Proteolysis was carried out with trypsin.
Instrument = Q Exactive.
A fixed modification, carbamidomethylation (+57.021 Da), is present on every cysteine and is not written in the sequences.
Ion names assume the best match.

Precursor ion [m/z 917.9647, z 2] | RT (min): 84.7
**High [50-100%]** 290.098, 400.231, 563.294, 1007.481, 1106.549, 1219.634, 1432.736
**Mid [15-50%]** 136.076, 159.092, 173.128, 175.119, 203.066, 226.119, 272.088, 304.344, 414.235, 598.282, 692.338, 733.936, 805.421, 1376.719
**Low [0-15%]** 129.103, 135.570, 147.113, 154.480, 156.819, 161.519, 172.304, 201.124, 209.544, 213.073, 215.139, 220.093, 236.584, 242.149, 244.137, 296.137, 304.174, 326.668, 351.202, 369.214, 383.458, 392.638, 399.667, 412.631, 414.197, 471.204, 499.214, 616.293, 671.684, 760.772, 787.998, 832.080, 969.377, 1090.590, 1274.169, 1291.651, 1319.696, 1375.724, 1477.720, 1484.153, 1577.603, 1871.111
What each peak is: 175.119 -> y1 +R; 400.231 -> y3 +PQ; 563.294 -> y4 +Y; 692.338 -> y5 +E; 805.421 -> y6 +L; 1007.481 -> y8 +SD; 1106.549 -> y9 +V; 1219.634 -> y10 +I; 1375.724 -> y12 +GV; 1432.736 -> y13 +G; 203.066 -> b2 +SD; 290.098 -> b3 +S; 616.293 -> b7; 272.088 -> b3-H2O; 499.214 -> b6-H2O; 598.282 -> b7-H2O; 173.128 -> int SL-CO; 201.124 -> int SL; 226.119 -> int PQ; 136.076 -> immonium Y; 1376.719 -> y12 13C
Ranking: {"SDSLGGVIVSDLEYPQR": "99%"}
Mods: none; Share of listed intensity explained: 61%; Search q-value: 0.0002; Measured neutral mass: 1833.915 Da; Stretches of unproven order: S1-D2, G6-V7, S10-D11, P15-Q16